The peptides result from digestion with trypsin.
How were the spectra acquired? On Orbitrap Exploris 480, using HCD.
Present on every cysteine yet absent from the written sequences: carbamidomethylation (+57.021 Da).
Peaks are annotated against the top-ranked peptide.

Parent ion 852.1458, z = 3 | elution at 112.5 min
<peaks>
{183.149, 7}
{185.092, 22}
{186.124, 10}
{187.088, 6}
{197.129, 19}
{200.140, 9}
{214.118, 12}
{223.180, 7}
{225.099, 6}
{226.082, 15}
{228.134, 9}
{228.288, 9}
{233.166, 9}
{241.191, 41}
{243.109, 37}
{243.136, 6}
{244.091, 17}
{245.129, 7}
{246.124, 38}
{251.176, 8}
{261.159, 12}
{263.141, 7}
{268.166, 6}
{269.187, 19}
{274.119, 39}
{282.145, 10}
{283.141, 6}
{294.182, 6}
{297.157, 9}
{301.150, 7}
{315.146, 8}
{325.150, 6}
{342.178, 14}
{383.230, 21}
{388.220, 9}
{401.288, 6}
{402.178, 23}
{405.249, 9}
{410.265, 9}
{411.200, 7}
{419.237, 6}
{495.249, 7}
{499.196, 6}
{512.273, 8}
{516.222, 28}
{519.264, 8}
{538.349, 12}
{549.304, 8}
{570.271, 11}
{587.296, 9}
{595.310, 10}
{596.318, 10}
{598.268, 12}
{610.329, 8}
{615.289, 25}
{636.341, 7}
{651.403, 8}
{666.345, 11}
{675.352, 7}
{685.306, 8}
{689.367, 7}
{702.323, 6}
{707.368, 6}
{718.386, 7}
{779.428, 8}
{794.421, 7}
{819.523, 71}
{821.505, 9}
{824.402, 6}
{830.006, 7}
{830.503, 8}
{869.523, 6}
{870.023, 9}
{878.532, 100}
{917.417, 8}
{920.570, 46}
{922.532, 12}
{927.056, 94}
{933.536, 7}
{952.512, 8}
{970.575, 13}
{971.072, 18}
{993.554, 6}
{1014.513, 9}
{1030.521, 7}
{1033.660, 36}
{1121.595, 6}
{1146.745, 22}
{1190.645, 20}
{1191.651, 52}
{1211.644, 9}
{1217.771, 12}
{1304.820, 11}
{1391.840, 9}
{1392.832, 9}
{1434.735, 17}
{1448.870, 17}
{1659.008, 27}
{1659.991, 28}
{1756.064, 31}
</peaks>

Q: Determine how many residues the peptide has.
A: 24 amino acid residues.

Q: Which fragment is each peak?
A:
401.288,y3 +LIR
538.349,y4 +H
819.523,y7 +PAL
410.265,y7^2+
920.570,y8 +T
1033.660,y9 +L
1146.745,y10 +L
1217.771,y11 +A
1304.820,y12 +S
1391.840,y13 +S
1448.870,y14 +G
1659.008,y16 +PL
830.006,y16^2+
1756.064,y17 +P
878.532,y17^2+
927.056,y18^2+ +P
970.575,y19^2+ +S
274.119,b2 +SW
402.178,b3 +Q
516.222,b4 +N
615.289,b5 +V
702.323,b6 +S
1190.645,b23^2+
869.523,y17-H2O^2+
870.023,y17-NH3^2+
499.196,b4-NH3
598.268,b5-NH3
685.306,b6-NH3
246.124,a2
587.296,a5
185.092,int. SP
186.124,int. NV-CO
214.118,int. NV
243.109,int. QN
268.166,int. PLG
282.145,int. SPP
283.141,int. NVS-H2O
301.150,int. NVS
315.146,int. WQ
342.178,int. QNV
383.230,int. LTPA
405.249,int. PPPL
549.304,int. PPPLGS
830.503,y16^2+ isotope
971.072,y19^2+ isotope
1392.832,y13 isotope

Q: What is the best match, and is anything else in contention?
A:
1. SWQNVSPPPLGSSALLTPALHLIR, probability 0.99

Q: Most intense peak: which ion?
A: m/z 878.532: y17^2+, the last 17 residues (PPLGSSALLTPALHLIR), charge 2+.

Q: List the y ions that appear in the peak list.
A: y3, y4, y7, y8, y9, y10, y11, y12, y13, y14, y16, y17, y18 and y19.